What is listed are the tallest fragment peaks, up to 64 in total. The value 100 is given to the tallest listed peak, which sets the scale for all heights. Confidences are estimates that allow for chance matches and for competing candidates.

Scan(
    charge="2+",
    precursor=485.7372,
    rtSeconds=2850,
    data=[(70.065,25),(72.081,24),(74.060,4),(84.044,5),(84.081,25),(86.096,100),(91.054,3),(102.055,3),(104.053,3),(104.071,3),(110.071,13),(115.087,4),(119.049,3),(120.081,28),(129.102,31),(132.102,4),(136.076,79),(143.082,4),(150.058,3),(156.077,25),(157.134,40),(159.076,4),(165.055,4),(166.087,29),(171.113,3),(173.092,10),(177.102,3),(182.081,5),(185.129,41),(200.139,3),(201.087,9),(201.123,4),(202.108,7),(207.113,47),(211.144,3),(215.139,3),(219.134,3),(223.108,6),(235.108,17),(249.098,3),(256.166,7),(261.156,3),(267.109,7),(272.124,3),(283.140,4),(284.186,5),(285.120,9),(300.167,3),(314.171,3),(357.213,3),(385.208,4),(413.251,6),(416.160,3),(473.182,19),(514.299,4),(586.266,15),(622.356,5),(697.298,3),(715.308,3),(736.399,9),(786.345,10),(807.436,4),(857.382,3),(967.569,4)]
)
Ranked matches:
1) LAAELGMEH (prob. 99%)
Modifications: none
Chemical formula: C41H67N11O14S
Bonds covered: 8 of 8
Source protein: Phenylalanine--tRNA ligase alpha subunit (FARSA, Q9Y285)
Position in protein: 26-34
Order not fixed by the main ion series: none
Interpreted peaks: 156.077 [y(1)]; 285.120 [y(2)]; 416.160 [y(3)]; 473.182 [y(4)]; 586.266 [y(5)]; 715.308 [y(6)]; 786.345 [y(7)]; 857.382 [y(8)]; 185.129 [b(2)]; 256.166 [b(3)]; 385.208 [b(4)]; 267.109 [y(2)-H2O]; 697.298 [y(6)-H2O]; 157.134 [a(2)]; 357.213 [a(4)]; 272.124 [AAE internal]; 314.171 [AEL internal]; 84.044 [imm. E-H2O]; 86.096 [imm. L/I]; 102.055 [imm. E]; 104.053 [imm. M]; 110.071 [imm. H]

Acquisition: The study covers Homo sapiens and Human immunodeficiency virus 1. Sample conditions: strain: CD4.221-C*12:02; material: B lymphoblastoid cells; treatment: HIV-1 NL4-3 PolV472A infection; genotype: virus Pol V472A mutant; time: 3 days post infection; extract: HLA class I peptides (W6/32 immunoprecipitation); fraction: even fraction pool. Protease treatment was omitted before the peptides were measured. Acquired on Q Exactive HF.